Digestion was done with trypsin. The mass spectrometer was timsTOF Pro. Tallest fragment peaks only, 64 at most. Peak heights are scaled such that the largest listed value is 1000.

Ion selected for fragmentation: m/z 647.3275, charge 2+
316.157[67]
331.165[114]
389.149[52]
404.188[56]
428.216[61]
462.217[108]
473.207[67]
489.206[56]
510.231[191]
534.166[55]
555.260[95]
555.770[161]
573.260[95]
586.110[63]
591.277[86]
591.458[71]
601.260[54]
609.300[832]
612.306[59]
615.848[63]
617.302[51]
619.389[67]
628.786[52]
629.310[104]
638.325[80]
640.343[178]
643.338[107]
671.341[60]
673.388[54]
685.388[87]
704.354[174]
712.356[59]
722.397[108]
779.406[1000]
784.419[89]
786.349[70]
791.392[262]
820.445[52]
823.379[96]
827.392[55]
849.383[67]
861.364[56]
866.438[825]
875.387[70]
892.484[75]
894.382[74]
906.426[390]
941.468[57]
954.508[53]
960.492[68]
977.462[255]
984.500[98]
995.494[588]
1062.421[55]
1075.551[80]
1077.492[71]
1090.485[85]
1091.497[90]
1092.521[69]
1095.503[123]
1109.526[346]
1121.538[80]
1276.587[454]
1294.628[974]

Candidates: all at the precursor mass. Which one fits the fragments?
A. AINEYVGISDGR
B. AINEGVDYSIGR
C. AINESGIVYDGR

Answer: C
Count the b and y ions that match: 6 for A, 5 for B and 9 for C.

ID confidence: 0.99
Annotation: 428.22 [b4+], 510.23 [y4+], 555.26 [y10++], 609.30 [y5+], 638.33 [prec-H2O++], 779.41 [y7+], 784.42 [b8+], 866.44 [y8+], 977.46 [y9-H2O+], 995.49 [y9+], 1091.50 [y10-H2O+], 1109.53 [y10+]